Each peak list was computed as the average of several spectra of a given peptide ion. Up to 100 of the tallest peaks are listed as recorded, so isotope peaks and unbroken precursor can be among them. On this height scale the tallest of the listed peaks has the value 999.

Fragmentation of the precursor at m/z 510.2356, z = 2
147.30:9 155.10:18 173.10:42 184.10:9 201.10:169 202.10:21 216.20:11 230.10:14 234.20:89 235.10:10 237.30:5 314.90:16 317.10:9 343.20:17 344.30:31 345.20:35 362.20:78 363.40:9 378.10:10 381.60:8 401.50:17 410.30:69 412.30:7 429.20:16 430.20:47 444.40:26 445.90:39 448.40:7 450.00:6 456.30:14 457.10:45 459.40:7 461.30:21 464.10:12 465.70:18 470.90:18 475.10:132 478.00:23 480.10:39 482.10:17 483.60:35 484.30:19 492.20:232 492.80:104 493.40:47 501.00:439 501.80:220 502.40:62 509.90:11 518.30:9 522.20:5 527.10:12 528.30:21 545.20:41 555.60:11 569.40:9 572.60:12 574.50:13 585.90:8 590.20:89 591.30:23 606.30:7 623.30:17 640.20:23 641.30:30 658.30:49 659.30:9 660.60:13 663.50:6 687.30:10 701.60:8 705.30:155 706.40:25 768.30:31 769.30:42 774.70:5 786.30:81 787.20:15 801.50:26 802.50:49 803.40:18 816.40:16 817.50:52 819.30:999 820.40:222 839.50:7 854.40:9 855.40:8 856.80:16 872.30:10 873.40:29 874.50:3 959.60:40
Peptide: AENDDLQSK, very high
Monoisotopic mass: 1018.4567 Da
Backbone bonds with an ion: 7 of 8
Peak annotations: 234.20 -> y(2), 362.20 -> y(3), 590.20 -> y(5), 705.30 -> y(6), 819.30 -> y(7), 410.30 -> y(7)²⁺, 201.10 -> b(2), 430.20 -> b(4), 545.20 -> b(5), 658.30 -> b(6), 786.30 -> b(7), 873.40 -> b(8), 345.20 -> y(3)-NH3, 801.50 -> y(7)-H2O, 528.30 -> b(5)-NH3, 640.20 -> b(6)-H2O, 641.30 -> b(6)-NH3, 768.30 -> b(7)-H2O, 769.30 -> b(7)-NH3, 173.10 -> a(2), 475.10 -> y(8)²⁺ or y(4), 501.00 -> precursor-H2O²⁺, 363.40 -> y(3) 13C, 591.30 -> y(5) 13C, 659.30 -> b(6) 13C, 706.40 -> y(6) 13C, 787.20 -> b(7) 13C, 820.40 -> y(7) 13C, 874.50 -> b(8) 13C

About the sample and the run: Taxon: Schizosaccharomyces pombe. Method used for fragmentation: CID. Low-resolution MS/MS; allow 0.5 m/z on fragment masses.